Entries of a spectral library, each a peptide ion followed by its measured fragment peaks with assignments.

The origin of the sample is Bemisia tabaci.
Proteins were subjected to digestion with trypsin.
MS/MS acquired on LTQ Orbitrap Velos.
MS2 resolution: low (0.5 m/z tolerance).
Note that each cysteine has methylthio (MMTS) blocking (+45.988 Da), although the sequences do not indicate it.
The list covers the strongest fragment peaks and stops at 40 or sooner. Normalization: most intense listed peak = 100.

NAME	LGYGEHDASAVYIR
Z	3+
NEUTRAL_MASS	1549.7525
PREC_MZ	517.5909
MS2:
276.09   7;
288.39   6 <y2>;
294.42   8;
400.01   20;
408.66   9;
432.49   7;
451.44   46 <y3>;
452.45   12 <y3 M+1>;
455.00   6;
461.18   13 <y12+++>;
465.97   7 <b9++>;
478.53   7;
487.38   9;
492.38   9 <b10-H2O++ or a5>;
499.64   21;
500.30   13;
501.22   12;
501.83   6;
504.67   6;
505.41   9;
508.10   16;
508.95   16;
536.86   11;
550.40   35 <y4>;
551.39   22;
603.14   7;
609.42   31 <y11++>;
621.41   12 <y5>;
681.66   8;
682.47   6;
690.98   100 <y12++>;
691.79   12;
708.38   9 <y6>;
710.58   9 <y13-H2O++>;
719.50   83 <y13++>;
720.33   12;
739.29   15;
740.29   8;
816.43   11;
1001.24   8 <b10>
//
Conf.: high, 99%

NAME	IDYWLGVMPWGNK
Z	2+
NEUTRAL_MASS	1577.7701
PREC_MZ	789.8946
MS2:
465.37   6;
578.22   28 <b4>;
579.24   9 <b4 M+1>;
601.30   60 <y5>;
602.32   19 <y5 M+1>;
663.38   9 <a5>;
676.04   19 <y11++>;
691.35   33 <b5>;
692.38   13 <b5 M+1>;
711.91   6;
715.35   9 <y6-NH3>;
732.35   70 <y6>;
733.36   25;
734.36   14;
735.33   7;
739.98   9;
748.36   8 <b6>;
772.36   6;
773.76   7;
781.03   6 <precursor-H2O++>;
819.48   5 <a7>;
829.45   5 <b7-H2O>;
831.39   13 <y7>;
847.39   41 <b7>;
848.35   18 <b7 M+1>;
865.36   7;
888.37   100 <y8>;
889.38   44 <y8 M+1>;
890.37   11;
897.09   8;
947.59   5;
948.56   23;
949.31   7;
960.48   6 <b8-H2O>;
978.34   34 <b8>;
979.38   17 <b8 M+1>;
980.47   6;
1001.36   29 <y9>;
1002.41   14 <y9 M+1>;
1187.52   8 <y10>
//
Conf.: high, 99%

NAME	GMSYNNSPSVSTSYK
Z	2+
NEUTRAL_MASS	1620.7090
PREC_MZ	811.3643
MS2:
397.53   5;
421.35   5;
498.21   8 <y4>;
585.26   50 <y5>;
586.28   8 <y5 M+1>;
650.19   9 <b6-NH3>;
665.42   5;
667.32   5;
673.96   17 <y12++>;
684.31   5 <y6>;
708.64   20;
709.29   5;
717.42   20 <y13++>;
719.22   12;
720.21   8;
736.30   9 <b7-H2O>;
737.22   26 <b7-NH3>;
738.29   6 <b7-NH3 M+1>;
754.22   12 <b7>;
771.14   6 <y7>;
778.64   9;
785.01   7;
793.54   44;
794.40   36;
802.13   21 <precursor-H2O++>;
802.84   8;
868.39   100 <y8>;
869.38   35 <y8 M+1>;
955.33   37 <y9>;
956.41   16 <y9 M+1>;
958.50   5;
1002.28   5;
1003.28   5;
1019.21   8 <b10-H2O>;
1020.24   13 <b10-NH3>;
1037.21   8 <b10>;
1069.35   22 <y10>;
1070.40   10 <y10 M+1>;
1183.41   20 <y11>;
1184.39   10 <y11 M+1>
//
Conf.: high, 99%

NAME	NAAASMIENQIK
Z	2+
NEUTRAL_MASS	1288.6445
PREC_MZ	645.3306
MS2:
257.20   18 <b3>;
328.40   20;
388.54   8;
415.44   8;
457.35   11;
502.39   46 <y4>;
511.18   9;
528.22   25 <b6-H2O>;
529.24   11;
540.83   9;
544.01   11;
546.20   21 <b6>;
552.61   17;
593.40   8;
614.29   11 <y5-NH3>;
624.15   8;
627.10   8;
628.00   33;
631.30   80 <y5>;
632.36   13 <y5 M+1>;
636.42   99 <precursor-H2O++>;
659.34   17 <b7>;
705.54   26;
744.41   86 <y6>;
745.39   17 <y6 M+1>;
755.13   34;
771.29   13 <b8-NH3>;
788.35   20 <b8>;
875.41   41 <y7>;
902.28   8 <b9>;
962.38   100 <y8>;
963.34   24 <y8 M+1>;
1030.28   15 <b10>;
1033.39   66 <y9>;
1034.38   21 <y9 M+1>;
1104.48   36 <y10>;
1105.41   10 <y10 M+1>;
1126.43   10 <b11-NH3>;
1143.35   55 <b11>;
1144.36   21 <b11 M+1>
//
Conf.: high, 99%